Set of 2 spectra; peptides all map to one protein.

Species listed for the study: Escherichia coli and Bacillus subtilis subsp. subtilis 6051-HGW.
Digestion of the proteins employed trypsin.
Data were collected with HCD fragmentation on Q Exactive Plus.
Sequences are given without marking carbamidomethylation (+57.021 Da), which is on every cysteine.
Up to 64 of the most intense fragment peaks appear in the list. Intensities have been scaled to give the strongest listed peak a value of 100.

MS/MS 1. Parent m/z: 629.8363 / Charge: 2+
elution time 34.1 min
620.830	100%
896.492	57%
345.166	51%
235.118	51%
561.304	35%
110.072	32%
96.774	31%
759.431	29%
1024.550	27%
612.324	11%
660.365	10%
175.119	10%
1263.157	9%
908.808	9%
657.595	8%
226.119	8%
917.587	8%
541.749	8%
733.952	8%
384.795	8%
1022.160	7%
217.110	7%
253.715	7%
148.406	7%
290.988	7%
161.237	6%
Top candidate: HPQHVTEAALR (confident, 99%)
Explained peaks:
620.830	100% (precursor-H2O++)
896.492	57% (y8)
345.166	51% (b3-H2O)
235.118	51% (b2)
561.304	35% (y10++)
110.072	32% (H immonium)
96.774	31% (unknown)
759.431	29% (y7)
1024.550	27% (y9)
612.324	11% (unknown)
660.365	10% (y6)
175.119	10% (y1)
1263.157	9% (unknown)
908.808	9% (unknown)
657.595	8% (unknown)
226.119	8% (PQ internal)
917.587	8% (unknown)
541.749	8% (unknown)
733.952	8% (unknown)
384.795	8% (unknown)
1022.160	7% (unknown)
217.110	7% (b2-H2O)
253.715	7% (unknown)
148.406	7% (unknown)
290.988	7% (unknown)
161.237	6% (unknown)

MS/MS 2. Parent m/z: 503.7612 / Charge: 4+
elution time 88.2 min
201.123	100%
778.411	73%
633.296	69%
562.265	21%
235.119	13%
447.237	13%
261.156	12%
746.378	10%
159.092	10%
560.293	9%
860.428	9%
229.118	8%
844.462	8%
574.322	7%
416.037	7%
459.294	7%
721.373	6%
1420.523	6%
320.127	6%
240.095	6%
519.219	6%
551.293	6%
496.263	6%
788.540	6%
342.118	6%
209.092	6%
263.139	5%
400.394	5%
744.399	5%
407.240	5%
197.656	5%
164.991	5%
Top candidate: HPLTDKGIEQFLADWNK (confident, 99%)
Explained peaks:
201.123	100% (unknown)
778.411	73% (unknown)
633.296	69% (y5)
562.265	21% (y4)
235.119	13% (b2)
447.237	13% (y3)
261.156	12% (y2)
746.378	10% (y6)
159.092	10% (W immonium)
560.293	9% (b10++)
860.428	9% (unknown)
229.118	8% (unknown)
844.462	8% (b8-H2O)
574.322	7% (unknown)
416.037	7% (unknown)
459.294	7% (unknown)
721.373	6% (unknown)
1420.523	6% (unknown)
320.127	6% (unknown)
240.095	6% (unknown)
519.219	6% (unknown)
551.293	6% (b10-H2O++)
496.263	6% (b9++)
788.540	6% (unknown)
342.118	6% (unknown)
209.092	6% (unknown)
263.139	5% (unknown)
400.394	5% (unknown)
744.399	5% (unknown)
407.240	5% (unknown)
197.656	5% (unknown)
164.991	5% (unknown)

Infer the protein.
Transaldolase (tal, P19669, Bacillus subtilis).

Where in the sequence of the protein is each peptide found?
HPQHVTEAALR (168-178), HPLTDKGIEQFLADWNK (196-212).

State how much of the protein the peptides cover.
The covered part amounts to 28 of 212 residues (13%).